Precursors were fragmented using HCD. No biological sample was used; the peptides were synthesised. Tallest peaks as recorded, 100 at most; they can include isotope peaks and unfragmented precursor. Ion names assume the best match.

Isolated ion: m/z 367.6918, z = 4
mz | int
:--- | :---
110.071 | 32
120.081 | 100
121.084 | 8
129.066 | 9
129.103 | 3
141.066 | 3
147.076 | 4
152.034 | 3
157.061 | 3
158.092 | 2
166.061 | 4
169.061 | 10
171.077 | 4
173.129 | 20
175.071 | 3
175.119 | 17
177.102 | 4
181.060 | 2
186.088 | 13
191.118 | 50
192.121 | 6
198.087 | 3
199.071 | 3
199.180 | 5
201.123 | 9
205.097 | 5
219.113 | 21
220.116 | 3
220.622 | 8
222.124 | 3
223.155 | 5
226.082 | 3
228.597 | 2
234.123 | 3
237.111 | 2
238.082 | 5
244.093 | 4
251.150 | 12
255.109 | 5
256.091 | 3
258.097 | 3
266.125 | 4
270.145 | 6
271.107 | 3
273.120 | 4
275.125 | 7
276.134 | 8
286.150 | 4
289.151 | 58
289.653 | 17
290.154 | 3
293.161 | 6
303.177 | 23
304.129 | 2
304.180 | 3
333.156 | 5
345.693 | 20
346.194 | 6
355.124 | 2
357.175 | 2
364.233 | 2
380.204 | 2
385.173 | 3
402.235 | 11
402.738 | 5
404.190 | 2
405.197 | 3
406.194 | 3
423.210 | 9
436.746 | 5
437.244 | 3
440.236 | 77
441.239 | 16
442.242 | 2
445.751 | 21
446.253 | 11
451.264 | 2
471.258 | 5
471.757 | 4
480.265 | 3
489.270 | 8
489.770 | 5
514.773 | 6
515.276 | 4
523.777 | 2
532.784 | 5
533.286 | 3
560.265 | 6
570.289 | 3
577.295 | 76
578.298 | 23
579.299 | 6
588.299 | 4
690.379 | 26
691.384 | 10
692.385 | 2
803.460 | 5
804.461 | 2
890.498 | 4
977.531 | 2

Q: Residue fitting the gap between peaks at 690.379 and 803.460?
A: They sit 113.081 apart, and that matches leucine or isoleucine (L/I) (residue mass 113.084).

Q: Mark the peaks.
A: y1 +R = 175.119; y2 +Q = 303.177; y3 +H = 440.236; y3^2 = 220.622; y4 +H = 577.295; y4^2 = 289.151; y5 +I = 690.379; y5^2 = 345.693; y6 +L = 803.460; y6^2 = 402.235; y7 +S = 890.498; y7^2 = 445.751; y8 +S = 977.531; y8^2 = 489.270; y9^2 +S = 532.784; b2 +AF = 219.113; b3 +G = 276.134; b4 +Q = 404.190; y1-17 = 158.092; y2-17 = 286.150; y3-17 = 423.210; y4-17 = 560.265; y7-18^2 = 436.746; y8-18^2 = 480.265; y9-18^2 = 523.777; y10-17^2 = 588.299; a2 = 191.118; SS-28 internal = 147.076; SS-18 internal = 157.061; SL-28 internal = 173.129; SS internal = 175.071; FG-28 internal = 177.102; GQ internal = 186.088; SL internal = 201.123; FG internal = 205.097; IH-28 internal = 223.155; IH internal = 251.150; GQS-18 internal = 255.109; HQ internal = 266.125; GQS internal = 273.120; HH internal = 275.125; FGQ internal = 333.156; LIH internal = 364.233; SLIH internal = 451.264; immonium H = 110.071; immonium F = 120.081; immonium F+i = 121.084; a2+i = 192.121; b2+i = 220.116; y4^2+i = 289.653; y4^2+2i = 290.154; y2+i = 304.180; y5^2+i = 346.194; y6^2+i = 402.738; y7-18^2+i = 437.244; y3+i = 441.239; y3+2i = 442.242; y7^2+i = 446.253; y8^2+i = 489.770; y9^2+i = 533.286; y4+i = 578.298; y4+2i = 579.299; y5+i = 691.384; y5+2i = 692.385; y6+i = 804.461

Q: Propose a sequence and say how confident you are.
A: AFGQSSSLIHHQR - near certain

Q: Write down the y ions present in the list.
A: y1, y2, y3, y4, y5, y6, y7, y8 and y9.

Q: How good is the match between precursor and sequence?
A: m/z calculated: 367.6917. Resulting error: +0.2 ppm.

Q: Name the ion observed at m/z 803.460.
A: You are looking at y6 at m/z 803.460, which corresponds to the last 6 residues (LIHHQR), charge 1+.